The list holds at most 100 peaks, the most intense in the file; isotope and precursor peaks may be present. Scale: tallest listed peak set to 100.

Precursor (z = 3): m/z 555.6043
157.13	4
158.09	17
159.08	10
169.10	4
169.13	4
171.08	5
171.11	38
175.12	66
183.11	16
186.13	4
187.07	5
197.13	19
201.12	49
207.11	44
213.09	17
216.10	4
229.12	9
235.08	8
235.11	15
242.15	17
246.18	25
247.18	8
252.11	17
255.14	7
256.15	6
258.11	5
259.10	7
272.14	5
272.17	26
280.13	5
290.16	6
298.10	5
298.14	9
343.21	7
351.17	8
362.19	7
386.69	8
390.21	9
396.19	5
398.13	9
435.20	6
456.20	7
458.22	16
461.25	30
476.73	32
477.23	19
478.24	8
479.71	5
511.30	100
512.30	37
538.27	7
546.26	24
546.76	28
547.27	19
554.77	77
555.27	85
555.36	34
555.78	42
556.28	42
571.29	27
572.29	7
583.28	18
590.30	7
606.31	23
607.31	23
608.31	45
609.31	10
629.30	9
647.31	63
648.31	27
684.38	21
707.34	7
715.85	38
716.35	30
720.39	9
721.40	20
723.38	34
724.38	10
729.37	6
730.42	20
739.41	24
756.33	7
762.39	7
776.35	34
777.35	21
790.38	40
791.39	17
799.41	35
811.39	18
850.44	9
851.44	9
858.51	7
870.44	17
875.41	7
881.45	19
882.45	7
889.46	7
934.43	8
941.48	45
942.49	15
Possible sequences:
- AYSRPSQVEGEATNR, 99%
PTMs: none
Formula: C68H109N23O26
Precursor error: -0.2 ppm
Matched intensity: 26%
Backbone bonds with an ion: 8 of 14
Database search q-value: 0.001
Protein's organism: Ruegeria pomeroyi
Specificity: one end was not made by the enzyme
Ion assignments: y1 at 175.12, y3 at 390.21, y4 at 461.25, y5 at 590.30, y6 at 647.31, y7 at 776.35, y8 at 875.41, y13++ at 715.85, b2 at 235.11, b7 at 790.38, b8 at 889.46, y1-NH3 at 158.09, y2-NH3 at 272.14, y5-H2O at 572.29, y6-H2O at 629.30, y13-NH3++ at 707.34, b7-H2O++ at 386.69, a2 at 207.11, a7 at 762.39, int(GEA) at 258.11, y6 isotope at 648.31, y13++ isotope at 716.35, y7 isotope at 777.35, b7 isotope at 791.39

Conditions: Species listed for the study: Alteromonas macleodii and Ruegeria pomeroyi DSS-3. Experimental condition: strain: DSS-3; material: cells; medium: acetate. The protein sample was treated with trypsin for digestion. Tandem mass spectra were obtained on Orbitrap Fusion.